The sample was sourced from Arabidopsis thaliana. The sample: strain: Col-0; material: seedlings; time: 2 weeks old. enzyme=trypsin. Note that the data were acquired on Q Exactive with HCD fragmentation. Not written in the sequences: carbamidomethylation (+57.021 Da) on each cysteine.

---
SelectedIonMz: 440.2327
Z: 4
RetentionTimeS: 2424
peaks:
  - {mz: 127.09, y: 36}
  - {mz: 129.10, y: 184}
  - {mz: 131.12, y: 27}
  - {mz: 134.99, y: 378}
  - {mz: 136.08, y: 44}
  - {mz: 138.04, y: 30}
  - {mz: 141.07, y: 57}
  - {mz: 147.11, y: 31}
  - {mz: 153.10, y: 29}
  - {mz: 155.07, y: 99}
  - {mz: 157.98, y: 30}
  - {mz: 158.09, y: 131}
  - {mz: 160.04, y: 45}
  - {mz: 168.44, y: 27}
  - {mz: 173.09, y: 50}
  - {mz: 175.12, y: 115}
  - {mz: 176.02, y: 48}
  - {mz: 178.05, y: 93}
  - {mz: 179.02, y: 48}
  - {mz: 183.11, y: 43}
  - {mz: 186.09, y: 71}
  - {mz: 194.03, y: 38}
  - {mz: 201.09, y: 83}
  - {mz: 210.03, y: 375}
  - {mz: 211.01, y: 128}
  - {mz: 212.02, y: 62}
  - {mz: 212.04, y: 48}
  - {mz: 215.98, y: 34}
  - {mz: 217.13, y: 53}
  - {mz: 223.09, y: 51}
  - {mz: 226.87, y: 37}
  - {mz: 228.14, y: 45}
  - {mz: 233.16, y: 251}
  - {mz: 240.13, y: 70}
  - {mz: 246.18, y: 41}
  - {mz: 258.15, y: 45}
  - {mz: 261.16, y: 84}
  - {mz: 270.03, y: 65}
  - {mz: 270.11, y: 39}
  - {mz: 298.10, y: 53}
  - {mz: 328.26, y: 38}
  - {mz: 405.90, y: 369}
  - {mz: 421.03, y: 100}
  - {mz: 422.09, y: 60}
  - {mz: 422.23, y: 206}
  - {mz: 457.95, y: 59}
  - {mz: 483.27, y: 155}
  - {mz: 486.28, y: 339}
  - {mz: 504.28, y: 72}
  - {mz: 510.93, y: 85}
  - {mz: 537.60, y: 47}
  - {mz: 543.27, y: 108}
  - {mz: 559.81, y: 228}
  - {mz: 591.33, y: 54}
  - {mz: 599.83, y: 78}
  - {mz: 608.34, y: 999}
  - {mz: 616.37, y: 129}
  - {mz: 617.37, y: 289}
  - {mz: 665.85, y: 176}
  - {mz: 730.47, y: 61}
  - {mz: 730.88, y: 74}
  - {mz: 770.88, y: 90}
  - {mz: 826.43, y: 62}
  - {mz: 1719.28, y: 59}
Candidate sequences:
#1 INAEDPFKGFRPGPGR [high, 99%]
Chemical formula: C79H120N24O22 | Theoretical neutral mass: 1756.9009 Da | Observed mass: 1756.902 Da | Residues the ladder does not order: I1-N2, A3-E4, G9-R11, P12-G15
Interpreted peaks:
ion	m/z
y11²⁺	608.34
y11³⁺	405.90
y9²⁺	486.28
y10²⁺	559.81
y8²⁺	422.23
y12²⁺	665.85
y5	483.27
y1-NH3	158.09
y1	175.12
y14³⁺	510.93
AE internal	201.09
y11-NH3²⁺	599.83
NA internal	186.09
y8-NH3	826.43
AE-CO internal	173.09
b2	228.14